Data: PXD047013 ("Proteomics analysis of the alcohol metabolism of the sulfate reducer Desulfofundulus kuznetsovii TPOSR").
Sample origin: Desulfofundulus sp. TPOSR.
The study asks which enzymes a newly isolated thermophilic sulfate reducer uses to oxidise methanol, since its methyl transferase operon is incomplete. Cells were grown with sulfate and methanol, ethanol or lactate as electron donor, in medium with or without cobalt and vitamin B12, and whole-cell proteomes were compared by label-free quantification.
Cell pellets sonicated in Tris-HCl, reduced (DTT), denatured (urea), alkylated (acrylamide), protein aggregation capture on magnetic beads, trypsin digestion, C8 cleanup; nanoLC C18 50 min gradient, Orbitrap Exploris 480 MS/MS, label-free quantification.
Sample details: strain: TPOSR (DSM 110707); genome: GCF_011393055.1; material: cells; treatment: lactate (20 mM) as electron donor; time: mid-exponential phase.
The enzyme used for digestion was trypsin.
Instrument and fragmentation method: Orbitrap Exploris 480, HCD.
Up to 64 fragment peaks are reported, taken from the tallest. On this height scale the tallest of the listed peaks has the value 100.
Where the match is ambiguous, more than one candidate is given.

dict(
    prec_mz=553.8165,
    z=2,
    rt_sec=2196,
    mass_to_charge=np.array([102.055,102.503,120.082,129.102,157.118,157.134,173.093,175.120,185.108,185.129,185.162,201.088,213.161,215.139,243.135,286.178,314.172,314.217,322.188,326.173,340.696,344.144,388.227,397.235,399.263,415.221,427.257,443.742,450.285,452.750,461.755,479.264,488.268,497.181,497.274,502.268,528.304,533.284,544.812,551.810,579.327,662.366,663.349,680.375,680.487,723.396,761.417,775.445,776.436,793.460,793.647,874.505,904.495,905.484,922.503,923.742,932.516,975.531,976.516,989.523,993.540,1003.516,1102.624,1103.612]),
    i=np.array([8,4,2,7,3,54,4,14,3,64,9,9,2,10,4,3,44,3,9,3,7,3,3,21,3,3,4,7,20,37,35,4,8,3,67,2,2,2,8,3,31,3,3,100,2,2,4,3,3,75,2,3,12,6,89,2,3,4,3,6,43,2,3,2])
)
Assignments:
ion	m/z
y1 +R	175.120
y2 +F	322.188
y3 +K	450.285
y4 +E	579.327
y5 +T	680.375
y6 +L	793.460
y6 2+	397.235
y7 +E	922.503
y7 2+	461.755
y8 +A	993.540
y8 2+	497.274
b2 +LA	185.129
b3 +E	314.172
b4 +L	427.257
b5 +T	528.304
b8 +EKF	932.516
y5-H2O	662.366
y5-NH3	663.349
y6-H2O	775.445
y6-NH3	776.436
y6-H2O 2+	388.227
y7-H2O	904.495
y7-NH3	905.484
y7-H2O 2+	452.750
y8-H2O	975.531
y8-NH3	976.516
y8-H2O 2+	488.268
a2	157.134
a3	286.178
a4	399.263
precursor-H2O 2+	544.812
int. AE-CO	173.093
int. AE	201.088
int. LT	215.139
int. EL	243.135
int. AELT	415.221
E immonium	102.055
F immonium	120.082
Peptide: LAELTEKFR
Reliability: 99%
Not ruled out: none found
Mods: none; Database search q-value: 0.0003